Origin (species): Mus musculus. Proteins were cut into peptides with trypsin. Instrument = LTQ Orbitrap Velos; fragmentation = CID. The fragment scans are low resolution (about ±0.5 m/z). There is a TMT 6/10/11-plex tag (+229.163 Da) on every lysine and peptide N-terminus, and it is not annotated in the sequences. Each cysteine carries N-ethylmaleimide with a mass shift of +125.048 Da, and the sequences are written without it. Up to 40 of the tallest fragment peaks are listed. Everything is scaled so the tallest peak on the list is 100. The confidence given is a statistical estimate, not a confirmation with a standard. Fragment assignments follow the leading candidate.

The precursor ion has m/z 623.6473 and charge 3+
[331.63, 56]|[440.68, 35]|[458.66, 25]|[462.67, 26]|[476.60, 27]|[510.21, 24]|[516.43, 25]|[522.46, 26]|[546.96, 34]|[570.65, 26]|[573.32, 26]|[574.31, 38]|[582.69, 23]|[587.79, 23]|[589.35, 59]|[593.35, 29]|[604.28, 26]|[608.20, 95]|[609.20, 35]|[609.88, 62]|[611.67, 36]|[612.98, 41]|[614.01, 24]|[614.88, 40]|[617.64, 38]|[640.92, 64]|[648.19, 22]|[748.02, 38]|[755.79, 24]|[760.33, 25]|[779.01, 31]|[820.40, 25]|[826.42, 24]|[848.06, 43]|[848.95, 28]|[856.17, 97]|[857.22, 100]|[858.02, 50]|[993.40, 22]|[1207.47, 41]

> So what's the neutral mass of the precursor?
The m/z less the proton mass (1.00728), all multiplied by 3, is 1867.920 Da.

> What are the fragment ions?
755.79 y12^2+; 522.46 b2; 593.35 b3; 993.40 b6; 546.96 b7^2+; 1207.47 b8; 604.28 b8^2+; 848.06 b12^2+; 617.64 precursor-H2O^3+

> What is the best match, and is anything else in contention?
EYACTAVDMISRR (99%)

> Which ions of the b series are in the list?
b2, b3, b6, b7, b8 and b12.

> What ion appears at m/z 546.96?
The m/z 546.96 peak is b7^2+, meaning the first 7 residues (EYACTAV), charge 2+.

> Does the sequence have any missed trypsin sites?
Yes, 1: after R12.